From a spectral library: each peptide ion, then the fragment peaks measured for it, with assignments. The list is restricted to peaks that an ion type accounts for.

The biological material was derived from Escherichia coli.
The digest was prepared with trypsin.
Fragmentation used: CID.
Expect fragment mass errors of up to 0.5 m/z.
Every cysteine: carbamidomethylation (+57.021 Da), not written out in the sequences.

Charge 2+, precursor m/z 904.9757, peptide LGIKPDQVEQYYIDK
mz:538.3 int:7 ion:y4
mz:624.3 int:5 ion:b6
mz:701.3 int:7 ion:y5
mz:752.5 int:4 ion:b7
mz:763.5 int:37 ion:y12++
mz:820.0 int:11 ion:y13++
mz:829.5 int:5 ion:y6
mz:832.0 int:15 ion:b14++
mz:851.5 int:14 ion:b8
mz:896.0 int:8 ion:parent-H2O++
mz:896.8 int:9 ion:parent-NH3++
mz:940.4 int:4 ion:y7-H2O
mz:958.4 int:41 ion:y7
mz:959.5 int:21 ion:y7 iso1
mz:980.6 int:9 ion:b9
mz:1057.6 int:4 ion:y8
mz:1108.7 int:13 ion:b10
mz:1168.6 int:7 ion:y9-NH3
mz:1185.6 int:16 ion:y9
mz:1271.7 int:11 ion:b11
mz:1300.6 int:6 ion:y10
mz:1379.8 int:4 ion:y11-H2O
mz:1397.7 int:100 ion:y11
mz:1398.7 int:40 ion:y11 iso1
mz:1434.8 int:11 ion:b12
mz:1435.8 int:5 ion:b12 iso1
mz:1547.9 int:8 ion:b13
mz:1662.8 int:5 ion:b14
mz:1663.7 int:4 ion:b14 iso1
Estimated confidence: 99%

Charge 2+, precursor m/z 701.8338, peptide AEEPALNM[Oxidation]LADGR
mz:232.1 int:4 ion:y2
mz:347.1 int:6 ion:y3
mz:418.2 int:6 ion:y4
mz:498.2 int:4 ion:b5
mz:531.2 int:7 ion:y5
mz:537.5 int:100 ion:y10++
mz:593.3 int:4 ion:b6-H2O
mz:601.9 int:24 ion:y11++
mz:611.3 int:9 ion:b6
mz:666.5 int:7 ion:y12++
mz:678.3 int:5 ion:y6
mz:693.0 int:20 ion:parent-H2O++
mz:725.3 int:5 ion:b7
mz:792.4 int:18 ion:y7
mz:793.4 int:5 ion:y7 iso1
mz:985.5 int:4 ion:b9
mz:1073.6 int:24 ion:y10
mz:1074.6 int:9 ion:y10 iso1
mz:1171.6 int:5 ion:b11
Estimated confidence: 99%